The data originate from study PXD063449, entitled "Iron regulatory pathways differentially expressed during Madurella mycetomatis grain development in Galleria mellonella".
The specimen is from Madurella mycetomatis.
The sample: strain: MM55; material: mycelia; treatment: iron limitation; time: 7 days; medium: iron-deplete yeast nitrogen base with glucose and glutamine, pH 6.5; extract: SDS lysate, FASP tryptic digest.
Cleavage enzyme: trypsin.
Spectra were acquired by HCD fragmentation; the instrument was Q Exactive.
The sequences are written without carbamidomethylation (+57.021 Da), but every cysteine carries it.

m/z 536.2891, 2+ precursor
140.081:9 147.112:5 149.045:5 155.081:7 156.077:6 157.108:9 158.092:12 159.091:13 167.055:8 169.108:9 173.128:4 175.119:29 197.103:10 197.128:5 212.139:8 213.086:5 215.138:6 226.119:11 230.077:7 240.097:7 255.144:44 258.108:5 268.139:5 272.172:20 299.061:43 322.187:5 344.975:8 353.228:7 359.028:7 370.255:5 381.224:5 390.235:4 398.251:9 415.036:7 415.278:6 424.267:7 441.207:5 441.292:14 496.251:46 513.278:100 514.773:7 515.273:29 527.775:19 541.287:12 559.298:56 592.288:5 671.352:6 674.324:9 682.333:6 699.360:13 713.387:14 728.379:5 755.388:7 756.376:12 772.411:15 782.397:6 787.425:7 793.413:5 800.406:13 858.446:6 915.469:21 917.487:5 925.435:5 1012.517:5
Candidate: RGAIDWTPR [99%]
Mods: none
Intensity explained: 59%
Bonds covered: 7 of 8
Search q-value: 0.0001
Organism: Madurella mycetomatis
Order taken from the database: A3-I4
Peak assignments: y1 = 175.119; y2 = 272.172; y4 = 559.298; y5 = 674.324; y7 = 858.446; y8 = 915.469; b4 = 398.251; b5 = 513.278; b6 = 699.360; b7 = 800.406; y1-H2O = 157.108; y1-NH3 = 158.092; y2-NH3 = 255.144; y4-H2O = 541.287; b2-NH3 = 197.103; b3-NH3 = 268.139; b4-NH3 = 381.224; b5-NH3 = 496.251; b6-NH3 = 682.333; b7-H2O = 782.397; a4 = 370.255; a7 = 772.411; prec-NH3(2+) = 527.775; imm(W) = 159.091